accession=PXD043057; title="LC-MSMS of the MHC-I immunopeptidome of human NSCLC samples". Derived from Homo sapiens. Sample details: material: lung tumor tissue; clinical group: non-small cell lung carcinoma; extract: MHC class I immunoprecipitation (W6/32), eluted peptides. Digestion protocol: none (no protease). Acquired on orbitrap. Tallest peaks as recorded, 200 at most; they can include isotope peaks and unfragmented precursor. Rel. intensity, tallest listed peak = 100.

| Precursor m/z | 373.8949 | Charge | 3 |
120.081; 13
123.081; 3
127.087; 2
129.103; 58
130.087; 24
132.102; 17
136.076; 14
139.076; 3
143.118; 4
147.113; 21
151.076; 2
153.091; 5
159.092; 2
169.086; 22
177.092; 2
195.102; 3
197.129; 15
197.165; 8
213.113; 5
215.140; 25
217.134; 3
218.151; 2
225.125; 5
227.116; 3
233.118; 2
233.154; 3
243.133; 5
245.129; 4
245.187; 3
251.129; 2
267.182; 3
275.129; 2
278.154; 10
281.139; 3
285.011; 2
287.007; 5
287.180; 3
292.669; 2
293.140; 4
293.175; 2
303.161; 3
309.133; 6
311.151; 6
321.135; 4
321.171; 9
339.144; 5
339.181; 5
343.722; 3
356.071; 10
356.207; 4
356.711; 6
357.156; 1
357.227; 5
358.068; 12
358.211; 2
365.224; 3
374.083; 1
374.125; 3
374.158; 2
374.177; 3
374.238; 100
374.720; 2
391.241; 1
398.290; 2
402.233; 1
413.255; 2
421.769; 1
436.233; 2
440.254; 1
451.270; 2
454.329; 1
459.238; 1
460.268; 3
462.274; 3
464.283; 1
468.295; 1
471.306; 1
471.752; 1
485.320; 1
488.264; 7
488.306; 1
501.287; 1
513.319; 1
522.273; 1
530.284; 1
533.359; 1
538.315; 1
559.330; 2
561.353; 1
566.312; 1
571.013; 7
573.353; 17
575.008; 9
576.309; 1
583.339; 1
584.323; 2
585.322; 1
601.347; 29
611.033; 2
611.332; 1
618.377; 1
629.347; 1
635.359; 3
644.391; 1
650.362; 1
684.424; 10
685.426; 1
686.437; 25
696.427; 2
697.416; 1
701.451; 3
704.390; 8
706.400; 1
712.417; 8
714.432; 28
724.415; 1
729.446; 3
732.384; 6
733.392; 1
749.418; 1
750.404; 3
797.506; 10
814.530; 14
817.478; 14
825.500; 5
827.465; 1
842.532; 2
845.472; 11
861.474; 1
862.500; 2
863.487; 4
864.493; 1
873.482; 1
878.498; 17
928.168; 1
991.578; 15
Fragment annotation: 147.11 y1, 278.15 y2, 391.24 y3, 538.32 y4, 635.36 y5, 878.50 y7, 991.58 y8, 485.32 b4, 729.45 b6, 365.22 b6 2+, 842.53 b7, 421.77 b7 2+, 129.10 y1-H2O, 130.09 y1-NH3, 861.47 y7-NH3, 468.30 b4-NH3, 712.42 b6-NH3, 356.71 b6-NH3 2+, 825.50 b7-NH3, 413.26 b7-NH3 2+, 701.45 a6, 814.53 a7, 120.08 imm(F)
Shortlist: {"KISRPFLMK": 0.99}
Modifications: none | Molecular formula: C52H90N14O11S | Mass error: -0.5 ppm | Intensity explained: 26% | Bond coverage: 7 of 8 | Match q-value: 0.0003 | Organism: Homo sapiens | Precursor neutral mass: 1118.663 Da | Order taken from the database: S3-R4